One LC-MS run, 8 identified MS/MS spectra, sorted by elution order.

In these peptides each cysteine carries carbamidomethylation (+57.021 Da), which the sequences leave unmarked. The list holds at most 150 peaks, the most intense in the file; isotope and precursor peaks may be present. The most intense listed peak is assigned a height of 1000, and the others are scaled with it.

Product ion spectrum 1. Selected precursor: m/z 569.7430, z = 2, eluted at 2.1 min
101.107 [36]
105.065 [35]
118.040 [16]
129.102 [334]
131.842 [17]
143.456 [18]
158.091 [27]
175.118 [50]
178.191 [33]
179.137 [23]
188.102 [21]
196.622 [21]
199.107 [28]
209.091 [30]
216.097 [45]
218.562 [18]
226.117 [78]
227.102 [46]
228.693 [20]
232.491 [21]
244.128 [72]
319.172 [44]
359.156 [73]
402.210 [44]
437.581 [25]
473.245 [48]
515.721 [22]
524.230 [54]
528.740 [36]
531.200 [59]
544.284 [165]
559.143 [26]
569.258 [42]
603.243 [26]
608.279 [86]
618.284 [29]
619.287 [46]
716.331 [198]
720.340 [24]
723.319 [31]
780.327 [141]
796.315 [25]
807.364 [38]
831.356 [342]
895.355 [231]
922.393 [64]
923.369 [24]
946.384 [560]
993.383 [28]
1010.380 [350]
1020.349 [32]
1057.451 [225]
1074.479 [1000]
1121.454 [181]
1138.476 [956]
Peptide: KDDGDAAM(ox)GSR
ID confidence: very high, 99%
Other possibilities: none close
Modifications: oxidation on M8
Calculated mass: 1137.4721 Da
Explained intensity: 58%
Precursor neutral mass: 1137.471 Da
Peak annotations: a1 101.11, y1-NH3 158.09, y1 175.12, b2-H2O 226.12, b2-NH3 227.10, b2 244.13, y3 319.17, b3 359.16, y4-CH4SO 402.21, y5-CH4SO 473.25, b5 531.20, y6-CH4SO 544.28, y6 608.28, y8-CH4SO 716.33, y8 780.33, y9-CH4SO 831.36, y9 895.36, y10-CH4SO 946.38, y10 1010.38, p 1138.48

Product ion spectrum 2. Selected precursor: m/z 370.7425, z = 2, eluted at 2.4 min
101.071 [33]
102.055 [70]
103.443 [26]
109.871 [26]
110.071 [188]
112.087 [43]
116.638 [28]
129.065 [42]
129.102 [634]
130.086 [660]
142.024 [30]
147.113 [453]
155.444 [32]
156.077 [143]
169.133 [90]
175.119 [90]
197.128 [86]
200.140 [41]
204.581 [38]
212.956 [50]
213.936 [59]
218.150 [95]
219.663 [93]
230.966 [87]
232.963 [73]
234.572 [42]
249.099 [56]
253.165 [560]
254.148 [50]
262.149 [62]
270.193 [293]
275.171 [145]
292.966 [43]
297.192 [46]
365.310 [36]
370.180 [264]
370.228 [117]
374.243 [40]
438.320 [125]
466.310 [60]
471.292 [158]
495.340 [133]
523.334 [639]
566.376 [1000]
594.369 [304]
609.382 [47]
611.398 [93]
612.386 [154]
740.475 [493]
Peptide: LRPVGAK
ID confidence: very high, 99%
Other possibilities: none close
Modifications: none
Calculated mass: 739.4705 Da
Explained intensity: 76%
Precursor neutral mass: 739.470 Da
Peak annotations: int GA-CO 101.07, imm. R-NH3 112.09, int GA 129.07, y1-H2O 129.10, y1-NH3 130.09, y1 147.11, int PV-CO 169.13, int PV 197.13, y2-H2O 200.14, y2 218.15, b2-NH3 253.17, int PVG 254.15, b2 270.19, y3 275.17, y4 374.24, a4 438.32, b4 466.31, y5 471.29, a5 495.34, b5 523.33, a6 566.38, b6 594.37, p 740.48

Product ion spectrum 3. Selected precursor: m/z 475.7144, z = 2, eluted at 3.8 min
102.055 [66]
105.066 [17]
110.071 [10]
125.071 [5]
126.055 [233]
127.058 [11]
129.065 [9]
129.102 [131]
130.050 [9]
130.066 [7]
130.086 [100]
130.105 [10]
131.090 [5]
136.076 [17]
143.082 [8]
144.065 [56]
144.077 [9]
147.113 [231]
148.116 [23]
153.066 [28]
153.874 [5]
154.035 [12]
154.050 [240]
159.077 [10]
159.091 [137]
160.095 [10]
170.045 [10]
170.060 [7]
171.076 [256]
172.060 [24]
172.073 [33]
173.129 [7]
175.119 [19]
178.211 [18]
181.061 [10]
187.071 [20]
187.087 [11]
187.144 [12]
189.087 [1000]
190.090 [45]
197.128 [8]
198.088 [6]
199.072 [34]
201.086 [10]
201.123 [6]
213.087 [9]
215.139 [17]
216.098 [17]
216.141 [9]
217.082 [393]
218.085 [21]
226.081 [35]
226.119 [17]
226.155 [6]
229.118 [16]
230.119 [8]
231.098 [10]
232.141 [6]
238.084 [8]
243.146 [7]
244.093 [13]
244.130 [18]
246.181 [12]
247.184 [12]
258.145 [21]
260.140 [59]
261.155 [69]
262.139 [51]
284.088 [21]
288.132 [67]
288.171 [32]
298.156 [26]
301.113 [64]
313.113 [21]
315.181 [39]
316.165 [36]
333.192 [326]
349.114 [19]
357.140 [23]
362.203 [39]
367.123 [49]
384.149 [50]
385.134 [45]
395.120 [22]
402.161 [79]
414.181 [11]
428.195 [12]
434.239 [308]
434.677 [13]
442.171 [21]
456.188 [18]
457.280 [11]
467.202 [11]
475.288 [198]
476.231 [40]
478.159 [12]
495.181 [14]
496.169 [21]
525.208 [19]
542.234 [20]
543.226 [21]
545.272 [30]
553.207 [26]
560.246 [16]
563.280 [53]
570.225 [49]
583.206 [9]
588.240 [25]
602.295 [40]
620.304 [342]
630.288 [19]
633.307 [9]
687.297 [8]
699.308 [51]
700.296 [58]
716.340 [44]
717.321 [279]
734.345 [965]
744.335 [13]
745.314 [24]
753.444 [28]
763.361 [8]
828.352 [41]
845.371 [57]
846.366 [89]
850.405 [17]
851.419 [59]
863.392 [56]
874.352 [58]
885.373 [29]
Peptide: SENGETWK
ID confidence: very high, 99%
Other possibilities: none close
Modifications: none
Calculated mass: 949.4141 Da
Explained intensity: 67%
Precursor neutral mass: 949.414 Da
Peak annotations: imm. E 102.06, y1-H2O 129.10, y1-NH3 130.09, y1-NH3+i 131.09, int NG-CO 144.08, y1 147.11, y1+i 148.12, int GE-CO 159.08, imm. W 159.09, imm. W+i 160.10, int NG 172.07, int GE 187.07, a2 189.09, a2+i 190.09, b2-H2O 199.07, int ET-H2O 213.09, int EN-CO 216.10, b2 217.08, b2+i 218.09, int EN-H2O 226.08, int ET 231.10, int EN 244.09, int TW-CO 260.14, int TW 288.13, int ENG 301.11, b3-H2O 313.11, y2-H2O 315.18, y2-NH3 316.17, y2 333.19, int NGET 402.16, y3 434.24, p-NH3²⁺ 467.20, y4-H2O 545.27, y4 563.28, y5-H2O 602.30, y5 620.30, y6-H2O 716.34, y6-NH3 717.32, y6 734.35, y7-H2O 845.37, y7-NH3 846.37, y7 863.39

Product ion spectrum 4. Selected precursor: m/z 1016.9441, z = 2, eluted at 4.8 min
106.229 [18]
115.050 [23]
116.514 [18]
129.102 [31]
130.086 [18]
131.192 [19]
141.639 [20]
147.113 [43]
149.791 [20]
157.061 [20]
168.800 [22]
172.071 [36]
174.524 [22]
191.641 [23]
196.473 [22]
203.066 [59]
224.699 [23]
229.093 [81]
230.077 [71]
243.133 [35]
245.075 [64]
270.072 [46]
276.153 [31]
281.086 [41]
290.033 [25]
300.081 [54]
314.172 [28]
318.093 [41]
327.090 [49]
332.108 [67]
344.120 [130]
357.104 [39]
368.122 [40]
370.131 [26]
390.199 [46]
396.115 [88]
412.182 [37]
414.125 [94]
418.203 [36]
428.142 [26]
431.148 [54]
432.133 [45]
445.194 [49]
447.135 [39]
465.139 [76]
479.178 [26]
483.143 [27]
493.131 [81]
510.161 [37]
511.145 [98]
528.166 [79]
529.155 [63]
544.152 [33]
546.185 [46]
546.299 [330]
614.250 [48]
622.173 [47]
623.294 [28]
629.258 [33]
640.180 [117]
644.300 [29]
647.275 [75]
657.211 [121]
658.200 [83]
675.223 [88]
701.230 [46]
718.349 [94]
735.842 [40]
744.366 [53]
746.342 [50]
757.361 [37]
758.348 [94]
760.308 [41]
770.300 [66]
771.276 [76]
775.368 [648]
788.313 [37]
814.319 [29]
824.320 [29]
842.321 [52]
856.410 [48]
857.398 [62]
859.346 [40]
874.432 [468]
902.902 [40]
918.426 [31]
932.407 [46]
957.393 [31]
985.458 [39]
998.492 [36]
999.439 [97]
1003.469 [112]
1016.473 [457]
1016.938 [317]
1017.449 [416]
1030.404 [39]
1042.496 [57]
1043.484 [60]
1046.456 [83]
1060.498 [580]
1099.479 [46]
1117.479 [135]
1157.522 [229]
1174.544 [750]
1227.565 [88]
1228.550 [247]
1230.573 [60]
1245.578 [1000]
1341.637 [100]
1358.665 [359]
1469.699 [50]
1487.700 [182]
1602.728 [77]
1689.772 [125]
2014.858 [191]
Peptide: GGNDSDELANGEVGGDRNEK
ID confidence: very high, 99%
Other possibilities: none close
Modifications: none
Calculated mass: 2031.8730 Da
Explained intensity: 76%
Precursor neutral mass: 2031.874 Da
Peak annotations: b2 115.05, y1-H2O 129.10, y1-NH3 130.09, y1 147.11, int GN 172.07, int DS 203.07, b3 229.09, int ND 230.08, int EL 243.13, int DE 245.08, y2 276.15, int DSD-H2O 300.08, int ELA 314.17, int DSD 318.09, b4-NH3 327.09, int SDE 332.11, b4 344.12, y3 390.20, b5-NH3 414.13, b5 431.15, int NDSD 432.13, int SDEL 445.19, int DSDE 447.14, b6-H2O 528.17, b6-NH3 529.16, b6 546.19, y4 546.30, y12²⁺ 623.29, y5-NH3 644.30, b7-H2O 657.21, b7-NH3 658.20, b7 675.22, y6 718.35, y14-NH3²⁺ 735.84, y14²⁺ 744.37, y7-H2O 757.36, y7-NH3 758.35, a8 760.31, b8-H2O 770.30, b8-NH3 771.28, y7 775.37, b8 788.31, b9-NH3 842.32, y8-NH3 857.40, b9 859.35, y8 874.43, y17²⁺ 902.90, y9-H2O 985.46, y9 1003.47, p²⁺ 1016.94, p²⁺+i 1017.45, b11 1030.40, y10-H2O 1042.50, y10-NH3 1043.48, y10 1060.50, y11-NH3 1157.52, y11 1174.54, y12-H2O 1227.57, y12-NH3 1228.55, y12 1245.58, y13-NH3 1341.64, y13 1358.67, y14-H2O 1469.70, y14 1487.70, y15 1602.73, y16 1689.77

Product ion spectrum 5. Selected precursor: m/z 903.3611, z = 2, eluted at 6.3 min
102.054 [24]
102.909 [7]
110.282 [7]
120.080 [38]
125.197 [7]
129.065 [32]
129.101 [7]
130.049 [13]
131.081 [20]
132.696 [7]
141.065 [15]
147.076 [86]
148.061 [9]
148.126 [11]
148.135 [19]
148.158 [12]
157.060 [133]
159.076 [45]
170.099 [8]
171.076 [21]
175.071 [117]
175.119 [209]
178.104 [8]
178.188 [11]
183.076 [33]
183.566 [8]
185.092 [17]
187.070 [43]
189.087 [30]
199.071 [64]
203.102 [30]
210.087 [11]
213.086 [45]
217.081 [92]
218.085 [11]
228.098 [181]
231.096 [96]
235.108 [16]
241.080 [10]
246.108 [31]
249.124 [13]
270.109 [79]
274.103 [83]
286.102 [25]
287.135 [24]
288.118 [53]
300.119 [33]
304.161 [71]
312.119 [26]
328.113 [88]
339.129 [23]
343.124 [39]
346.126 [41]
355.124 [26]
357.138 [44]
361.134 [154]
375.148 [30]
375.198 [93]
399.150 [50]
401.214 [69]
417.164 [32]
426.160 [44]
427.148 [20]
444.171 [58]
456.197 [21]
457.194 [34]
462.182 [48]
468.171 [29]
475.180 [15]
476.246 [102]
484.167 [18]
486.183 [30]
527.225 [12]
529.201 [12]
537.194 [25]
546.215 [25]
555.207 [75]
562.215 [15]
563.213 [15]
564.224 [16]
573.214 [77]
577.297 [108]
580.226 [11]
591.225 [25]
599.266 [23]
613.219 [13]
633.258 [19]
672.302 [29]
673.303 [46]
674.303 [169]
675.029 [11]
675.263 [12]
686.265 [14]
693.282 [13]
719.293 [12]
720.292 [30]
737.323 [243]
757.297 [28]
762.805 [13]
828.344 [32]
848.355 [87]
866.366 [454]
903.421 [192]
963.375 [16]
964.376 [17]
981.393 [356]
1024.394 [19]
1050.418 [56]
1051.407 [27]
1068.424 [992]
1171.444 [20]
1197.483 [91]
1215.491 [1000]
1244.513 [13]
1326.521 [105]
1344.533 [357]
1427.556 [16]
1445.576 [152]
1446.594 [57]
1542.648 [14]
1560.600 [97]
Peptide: SSADTEFSDECTTAER
ID confidence: very high, 99%
Other possibilities: none close
Modifications: only the fixed ones
Calculated mass: 1804.7058 Da
Explained intensity: 79%
Precursor neutral mass: 1804.708 Da
Peak annotations: imm. E 102.05, imm. F 120.08, int SA-CO 131.08, int SA-H2O 141.07, a2 147.08, b2-H2O 157.06, int SA 159.08, b2 175.07, y1 175.12, int TT-H2O 185.09, int AD 187.07, int DT-CO 189.09, int DT-H2O 199.07, int TT 203.10, int TE-H2O 213.09, int DT 217.08, int DT+i 218.09, b3-H2O 228.10, int TE 231.10, int FS 235.11, b3 246.11, int ADT-H2O 270.11, int SAD 274.10, y2-NH3 287.14, int ADT 288.12, y2 304.16, int DTE-H2O 328.11, b4-H2O 343.12, int DTE 346.13, b4 361.13, int SADT 375.15, y3 375.20, int ADTE 417.16, b5-H2O 444.17, b5 462.18, y4 476.25, b6-H2O 573.21, y5 577.30, b6 591.23, y6 737.32, y7-H2O 848.36, y7 866.37, y8-H2O 963.38, y8-H2O+i 964.38, y8 981.39, y9-H2O 1050.42, y9-NH3 1051.41, y9 1068.42, y10-H2O 1197.48, y10 1215.49, y11-H2O 1326.52, y11 1344.53, y12 1445.58, y13 1560.60

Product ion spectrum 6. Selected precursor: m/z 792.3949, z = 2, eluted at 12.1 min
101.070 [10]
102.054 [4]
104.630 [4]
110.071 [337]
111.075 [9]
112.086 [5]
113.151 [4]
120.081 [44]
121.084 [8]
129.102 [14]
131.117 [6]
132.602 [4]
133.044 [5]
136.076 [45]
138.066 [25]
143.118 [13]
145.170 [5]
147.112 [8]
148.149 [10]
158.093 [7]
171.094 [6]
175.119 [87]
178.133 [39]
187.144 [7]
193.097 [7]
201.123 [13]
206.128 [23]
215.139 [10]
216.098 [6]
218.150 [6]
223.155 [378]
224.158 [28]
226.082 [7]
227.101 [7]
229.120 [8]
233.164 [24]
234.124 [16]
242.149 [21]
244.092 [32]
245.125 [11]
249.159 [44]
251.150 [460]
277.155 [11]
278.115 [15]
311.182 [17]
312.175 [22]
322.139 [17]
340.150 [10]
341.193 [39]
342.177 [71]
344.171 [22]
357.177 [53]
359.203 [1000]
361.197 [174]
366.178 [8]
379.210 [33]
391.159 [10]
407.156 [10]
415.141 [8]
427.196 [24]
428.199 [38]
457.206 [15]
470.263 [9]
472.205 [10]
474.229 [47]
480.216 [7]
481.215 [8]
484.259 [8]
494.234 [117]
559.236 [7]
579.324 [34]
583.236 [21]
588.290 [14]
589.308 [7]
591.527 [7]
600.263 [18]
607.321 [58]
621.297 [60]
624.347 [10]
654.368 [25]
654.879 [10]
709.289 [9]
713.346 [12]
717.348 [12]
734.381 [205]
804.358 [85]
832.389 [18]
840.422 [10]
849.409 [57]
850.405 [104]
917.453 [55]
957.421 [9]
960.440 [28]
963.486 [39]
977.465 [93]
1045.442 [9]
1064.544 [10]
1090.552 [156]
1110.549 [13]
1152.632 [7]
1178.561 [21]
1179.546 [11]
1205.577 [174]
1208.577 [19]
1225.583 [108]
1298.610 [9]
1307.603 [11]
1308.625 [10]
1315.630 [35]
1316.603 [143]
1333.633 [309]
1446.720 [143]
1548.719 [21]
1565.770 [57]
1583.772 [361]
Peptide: HLQDLQDIFDPSR
ID confidence: very high, 99%
Other possibilities: none close
Modifications: none
Calculated mass: 1582.7740 Da
Explained intensity: 83%
Precursor neutral mass: 1582.775 Da
Peak annotations: imm. Q 101.07, imm. H 110.07, imm. H+i 111.08, imm. R-NH3 112.09, imm. F 120.08, imm. F+i 121.08, y1-NH3 158.09, y1 175.12, int DL-CO 201.12, int QD-CO 216.10, a2 223.16, a2+i 224.16, int DL 229.12, int LQ 242.15, int QD 244.09, y2-NH3 245.13, b2 251.15, y3-H2O 341.19, y3-NH3 342.18, int LQD 357.18, y3 359.20, b3-H2O 361.20, b3 379.21, y4-NH3 457.21, int LQDL 470.26, int DLQD 472.21, y4 474.23, b4 494.23, a5 579.32, b5-H2O 589.31, b5 607.32, y5 621.30, y6 734.38, b7-H2O 832.39, y7 849.41, b7 850.41, y8-NH3 960.44, b8 963.49, y8 977.47, y9 1090.55, b9 1110.55, y10 1205.58, b10 1225.58, y11-H2O 1315.63, y11-NH3 1316.60, y11 1333.63, y12 1446.72, p 1583.77

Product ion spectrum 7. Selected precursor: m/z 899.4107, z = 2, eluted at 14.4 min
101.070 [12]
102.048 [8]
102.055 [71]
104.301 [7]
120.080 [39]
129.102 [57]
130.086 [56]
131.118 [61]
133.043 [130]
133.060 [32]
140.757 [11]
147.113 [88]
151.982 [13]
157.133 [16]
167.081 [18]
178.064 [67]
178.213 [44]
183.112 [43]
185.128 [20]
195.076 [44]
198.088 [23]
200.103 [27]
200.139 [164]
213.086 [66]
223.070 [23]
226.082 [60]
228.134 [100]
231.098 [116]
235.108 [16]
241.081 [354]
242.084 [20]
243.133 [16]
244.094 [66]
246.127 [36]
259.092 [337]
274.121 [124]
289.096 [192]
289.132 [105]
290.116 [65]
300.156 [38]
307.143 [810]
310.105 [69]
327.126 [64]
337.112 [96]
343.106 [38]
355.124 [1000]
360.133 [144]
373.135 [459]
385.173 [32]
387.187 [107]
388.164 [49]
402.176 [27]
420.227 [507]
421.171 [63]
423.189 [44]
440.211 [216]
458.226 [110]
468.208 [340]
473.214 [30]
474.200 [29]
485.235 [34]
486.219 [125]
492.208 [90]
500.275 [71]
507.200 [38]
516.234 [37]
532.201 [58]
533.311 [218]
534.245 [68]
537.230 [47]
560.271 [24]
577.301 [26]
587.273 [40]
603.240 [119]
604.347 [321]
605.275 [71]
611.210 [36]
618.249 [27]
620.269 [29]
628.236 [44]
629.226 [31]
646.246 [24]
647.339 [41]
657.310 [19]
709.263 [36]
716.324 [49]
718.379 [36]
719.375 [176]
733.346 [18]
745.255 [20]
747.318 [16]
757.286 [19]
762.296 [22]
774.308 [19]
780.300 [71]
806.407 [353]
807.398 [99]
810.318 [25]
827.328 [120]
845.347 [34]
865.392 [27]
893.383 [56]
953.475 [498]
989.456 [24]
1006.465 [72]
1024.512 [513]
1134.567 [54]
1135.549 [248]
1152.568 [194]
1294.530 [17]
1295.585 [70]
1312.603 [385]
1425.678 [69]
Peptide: EENLCQAFSDALLCK
ID confidence: very high, 99%
Other possibilities: none close
Modifications: only the fixed ones
Calculated mass: 1796.8073 Da
Explained intensity: 79%
Precursor neutral mass: 1796.807 Da
Peak annotations: imm. Q 101.07, a1 102.06, imm. F 120.08, y1-H2O 129.10, y1-NH3 130.09, imm. C(cam) 133.04, y1 147.11, int AL-CO 157.13, int AL 185.13, int QA 200.10, int NL-CO 200.14, int EN-H2O 226.08, int NL 228.13, a2 231.10, int FS 235.11, b2-H2O 241.08, b2-H2O+i 242.08, int EN 244.09, int LC-CO 246.13, b2 259.09, int LC 274.12, int CQ 289.10, y2-H2O 289.13, y2-NH3 290.12, int DAL 300.16, y2 307.14, b3-H2O 355.12, int CQA 360.13, b3 373.14, int SDAL 387.19, int NLC 388.16, y3 420.23, int AFSD 421.17, a4 458.23, b4-H2O 468.21, int LCQA 473.21, b4 486.22, int CQAF 507.20, y4 533.31, y5 604.35, b5-H2O 628.24, b5-NH3 629.23, b5 646.25, y6 719.38, b6-NH3 757.29, b6 774.31, y7 806.41, b7-H2O 827.33, b7 845.35, y8 953.48, y9 1024.51, y10-H2O 1134.57, y10-NH3 1135.55, y10 1152.57, y11-NH3 1295.59, y11 1312.60, y12 1425.68

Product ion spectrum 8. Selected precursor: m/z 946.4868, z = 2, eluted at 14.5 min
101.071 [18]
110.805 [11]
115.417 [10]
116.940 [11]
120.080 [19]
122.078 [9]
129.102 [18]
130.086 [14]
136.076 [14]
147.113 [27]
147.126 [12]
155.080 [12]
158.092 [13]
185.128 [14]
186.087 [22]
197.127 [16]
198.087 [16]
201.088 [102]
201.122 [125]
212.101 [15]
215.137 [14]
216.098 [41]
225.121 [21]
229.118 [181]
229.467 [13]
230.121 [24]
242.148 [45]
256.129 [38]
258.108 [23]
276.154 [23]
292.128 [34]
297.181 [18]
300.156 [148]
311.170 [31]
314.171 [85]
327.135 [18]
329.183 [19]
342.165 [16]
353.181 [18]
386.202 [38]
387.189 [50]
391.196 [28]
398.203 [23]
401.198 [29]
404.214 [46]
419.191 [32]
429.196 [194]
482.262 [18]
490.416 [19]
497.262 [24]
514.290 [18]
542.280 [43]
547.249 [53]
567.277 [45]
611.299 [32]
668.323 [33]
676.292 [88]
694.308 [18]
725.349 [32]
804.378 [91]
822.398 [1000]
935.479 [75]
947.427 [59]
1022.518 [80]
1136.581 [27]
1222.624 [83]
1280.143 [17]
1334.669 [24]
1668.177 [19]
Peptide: DLAELQSLSIPGTYQEK
ID confidence: very high, 99%
Other possibilities: none close
Modifications: none
Calculated mass: 1890.9575 Da
Explained intensity: 83%
Precursor neutral mass: 1890.959 Da
Peak annotations: imm. Q 101.07, y1-H2O 129.10, y1-NH3 130.09, imm. Y 136.08, y1 147.11, int PG 155.08, int LA 185.13, int QS-H2O 198.09, int AE 201.09, a2 201.12, int QS 216.10, b2 229.12, b2+i 230.12, int LQ 242.15, int PGT 256.13, int QE 258.11, y2 276.15, int YQ 292.13, b3 300.16, int LQS-H2O 311.17, int LAE 314.17, int LQS 329.18, y3-H2O 386.20, y3-NH3 387.19, y3 404.21, int PGTY 419.19, b4 429.20, b5 542.28, int PGTYQ 547.25, y4 567.28, y5 668.32, int PGTYQE 676.29, y6 725.35, y7-H2O 804.38, y7 822.40, y8 935.48, y9 1022.52, y11 1222.62

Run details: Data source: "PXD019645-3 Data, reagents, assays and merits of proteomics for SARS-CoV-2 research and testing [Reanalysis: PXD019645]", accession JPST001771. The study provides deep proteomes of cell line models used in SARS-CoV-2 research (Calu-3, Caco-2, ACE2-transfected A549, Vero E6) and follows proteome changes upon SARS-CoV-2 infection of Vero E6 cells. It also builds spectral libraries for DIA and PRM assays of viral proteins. Cell lysates digested, peptides fractionated into many fractions (possibly stable isotope labelled), analysed by LC-MS/MS on an Orbitrap Fusion Lumos; reanalysed with MaxQuant. Sample conditions: material: cells. Digestion protease: trypsin. What were the spectra measured on? Orbitrap Fusion Lumos.